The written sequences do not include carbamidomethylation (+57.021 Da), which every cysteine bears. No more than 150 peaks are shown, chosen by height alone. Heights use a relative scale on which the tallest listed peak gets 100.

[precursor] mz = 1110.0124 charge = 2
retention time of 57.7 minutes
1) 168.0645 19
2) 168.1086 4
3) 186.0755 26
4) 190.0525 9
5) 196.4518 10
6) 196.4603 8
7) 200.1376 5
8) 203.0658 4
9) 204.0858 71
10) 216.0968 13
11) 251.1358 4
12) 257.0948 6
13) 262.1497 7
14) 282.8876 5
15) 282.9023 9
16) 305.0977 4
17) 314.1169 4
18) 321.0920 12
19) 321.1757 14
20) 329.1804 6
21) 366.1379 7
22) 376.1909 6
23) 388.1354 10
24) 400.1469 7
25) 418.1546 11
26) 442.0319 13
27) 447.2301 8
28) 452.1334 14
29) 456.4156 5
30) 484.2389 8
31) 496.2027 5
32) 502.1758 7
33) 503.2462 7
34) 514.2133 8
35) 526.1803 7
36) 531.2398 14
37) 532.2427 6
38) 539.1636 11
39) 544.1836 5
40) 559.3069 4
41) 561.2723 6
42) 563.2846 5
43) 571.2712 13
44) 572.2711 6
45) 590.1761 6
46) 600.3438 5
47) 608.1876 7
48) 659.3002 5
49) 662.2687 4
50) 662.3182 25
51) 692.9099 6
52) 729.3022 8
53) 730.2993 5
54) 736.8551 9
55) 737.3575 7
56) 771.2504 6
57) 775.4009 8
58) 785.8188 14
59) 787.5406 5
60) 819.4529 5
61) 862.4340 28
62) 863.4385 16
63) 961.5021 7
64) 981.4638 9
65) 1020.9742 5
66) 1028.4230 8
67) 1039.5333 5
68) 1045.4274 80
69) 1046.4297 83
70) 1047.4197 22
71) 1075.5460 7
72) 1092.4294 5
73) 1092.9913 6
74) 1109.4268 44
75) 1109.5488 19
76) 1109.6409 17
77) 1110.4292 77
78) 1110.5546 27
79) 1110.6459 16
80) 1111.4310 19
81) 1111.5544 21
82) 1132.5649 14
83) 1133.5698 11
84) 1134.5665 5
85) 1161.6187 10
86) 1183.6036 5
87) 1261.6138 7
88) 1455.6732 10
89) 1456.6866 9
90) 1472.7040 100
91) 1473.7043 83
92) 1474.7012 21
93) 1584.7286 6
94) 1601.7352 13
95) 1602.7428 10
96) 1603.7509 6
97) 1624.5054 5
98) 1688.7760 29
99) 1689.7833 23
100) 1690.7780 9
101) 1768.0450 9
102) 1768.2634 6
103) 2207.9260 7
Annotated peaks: y2 +SR at 262.15, y3 +N at 376.19, y4 +A at 447.23, y5 +N at 561.27, y6 +T at 662.32, y7 +L at 775.40, y8 +S at 862.43, y9 +V at 961.50, y10 +N at 1075.55, y11 +G at 1132.56, y12 +E at 1261.61, y14 +PN at 1472.70, y14^2+ at 736.86, y15 +E at 1601.74, y16 +S at 1688.78, b2 +SD at 203.07, b4 +TN at 418.15, b5 +L at 531.24, y14-17 at 1455.67, y15-17 at 1584.73, b4-18 at 400.15, b5-17 at 514.21, b7-18 at 729.30, a5 at 503.25, internal TNL at 329.18, b5 isotope at 532.24, b7-18 isotope at 730.30, y14^2+ isotope at 737.36, y8 isotope at 863.44, y11 isotope at 1133.57, y11 2nd isotope at 1134.57, y14-17 isotope at 1456.69, y14 isotope at 1473.70, y14 2nd isotope at 1474.70, y15 isotope at 1602.74, y15 2nd isotope at 1603.75, y16 isotope at 1689.78, y16 2nd isotope at 1690.78
Match: SDTNLSEPNEGNVSLTNANSR, probability 0.99
Elemental formula: C87H143N29O39
Explained intensity: 38%
Bond coverage: 16 of 20
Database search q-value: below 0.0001
From protein: Dedicator of cytokinesis 2 (DOCK2, A0A671ULI5)
Protein positions: 1744-1764
Organism: Sparus aurata
Precursor neutral mass: 2218.010 Da
Stretches of unproven order: S1-D2, T3-N4, P8-N9, S20-R21

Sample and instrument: Sampled organism(s): Sparus aurata. Sample conditions: material: skin mucus; treatment: hypoxia. Protein cleavage by trypsin. The instrument used was Q Exactive.